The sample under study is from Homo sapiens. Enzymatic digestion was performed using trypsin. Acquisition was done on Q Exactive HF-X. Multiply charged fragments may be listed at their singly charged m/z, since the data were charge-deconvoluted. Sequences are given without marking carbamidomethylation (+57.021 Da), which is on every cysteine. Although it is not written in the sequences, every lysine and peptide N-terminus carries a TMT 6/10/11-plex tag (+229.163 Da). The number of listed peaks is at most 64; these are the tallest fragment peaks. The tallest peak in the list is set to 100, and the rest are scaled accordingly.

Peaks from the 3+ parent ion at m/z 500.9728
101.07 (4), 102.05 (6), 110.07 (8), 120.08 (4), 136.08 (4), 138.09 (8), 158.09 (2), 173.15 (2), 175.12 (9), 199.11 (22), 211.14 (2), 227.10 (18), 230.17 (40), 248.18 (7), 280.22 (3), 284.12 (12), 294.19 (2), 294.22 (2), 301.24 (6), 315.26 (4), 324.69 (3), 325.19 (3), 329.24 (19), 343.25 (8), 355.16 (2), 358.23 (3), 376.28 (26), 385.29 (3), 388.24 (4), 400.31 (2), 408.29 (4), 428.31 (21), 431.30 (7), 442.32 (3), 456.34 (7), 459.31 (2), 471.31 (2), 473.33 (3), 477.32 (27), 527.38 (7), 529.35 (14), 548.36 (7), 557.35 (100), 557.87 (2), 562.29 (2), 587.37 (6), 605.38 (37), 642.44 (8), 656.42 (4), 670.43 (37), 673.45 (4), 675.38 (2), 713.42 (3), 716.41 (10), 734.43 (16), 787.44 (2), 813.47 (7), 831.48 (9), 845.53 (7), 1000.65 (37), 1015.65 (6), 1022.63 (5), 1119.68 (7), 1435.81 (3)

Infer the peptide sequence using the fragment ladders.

Charge 3+ and m/z 500.9728 put the neutral mass of the precursor at 1499.897 Da.

y ladder as read from the C-terminus, with water plus a proton (19.018) as the base:
y1 376.28: +357.26 = K(+229.16)
y2 477.32: +101.04 = T
y3 548.36: +71.04 = A
y4 605.38: +57.02 = G
y5 734.43: +129.05 = E
y6 831.48: +97.05 = P
From the final y ion to the full peptide (MH+): 669.42 = a stretch of undetermined residues

b series from the N-terminal end, starting value H+ (1.007):
b1 329.24: +328.23 = V with the terminal +229.16
b2 428.31: +99.07 = V
b3 557.35: +129.04 = E
b4 670.43: +113.08 = L/I

The spectrum is assigned to VVEIPEGATK, calculated mass 1499.896 Da. These steps cannot tell L from I.

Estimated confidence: 99%
Annotated peaks: 557.35: b3, 230.17: whole tag, 670.43: b4, 605.38: y4, 477.32: y2, 376.28: y1, 199.11: int. PE-CO, 428.31: b2, 329.24: b1, 227.10: int. PE, 734.43: y5, 529.35: a3, 284.12: int. PEG, 716.41: y5-H2O, 831.48: y6, 642.44: a4, 548.36: y3, 813.47: y6-H2O, 301.24: a1, 587.37: y4-H2O, 102.05: E immonium, 294.19: y4-H2O(2+), 211.14: int. IP, 400.31: a2, 459.31: y2-H2O, 355.16: int. PEGA